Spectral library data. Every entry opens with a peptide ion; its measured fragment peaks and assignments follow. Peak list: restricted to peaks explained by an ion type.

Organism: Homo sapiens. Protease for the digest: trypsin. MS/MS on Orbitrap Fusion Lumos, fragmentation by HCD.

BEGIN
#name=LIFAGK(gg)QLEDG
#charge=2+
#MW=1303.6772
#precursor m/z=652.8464
120.080 -- 11.44 = immonium F
173.055 -- 5.13 = y2-H2O
191.066 -- 11.70 = y2
191.118 -- 5.91 = int FA-CO
199.180 -- 100.00 = a2
215.138 -- 2.44 = int LE-CO
219.112 -- 6.77 = int FA
227.067 -- 6.26 = int ED-H2O
227.175 -- 41.41 = b2
242.150 -- 2.82 = int QL
243.135 -- 3.61 = int LE
245.076 -- 1.98 = int ED
300.167 -- 2.79 = int GK(gg)
302.100 -- 3.82 = y3-H2O
320.110 -- 3.15 = y3
332.197 -- 2.57 = int IFA
371.203 -- 8.18 = int K(gg)Q
374.244 -- 9.58 = b3
428.227 -- 6.33 = int GK(gg)Q
484.290 -- 2.67 = b5-H2O
499.263 -- 5.01 = int AGK(gg)Q
518.272 -- 9.46 = int FAGK(gg)
541.310 -- 7.42 = int GK(gg)QL
543.242 -- 4.20 = y5-H2O
561.253 -- 6.38 = y5
613.335 -- 3.70 = int K(gg)QLE
785.376 -- 7.48 = y6-H2O
803.395 -- 5.78 = y6
842.404 -- 3.34 = y7-H2O
860.413 -- 18.82 = y7
872.490 -- 4.73 = b7
931.450 -- 13.48 = y8
985.579 -- 2.65 = b8
1060.503 -- 4.33 = y9-H2O
1078.515 -- 31.52 = y9
END
Probability correct: 0.99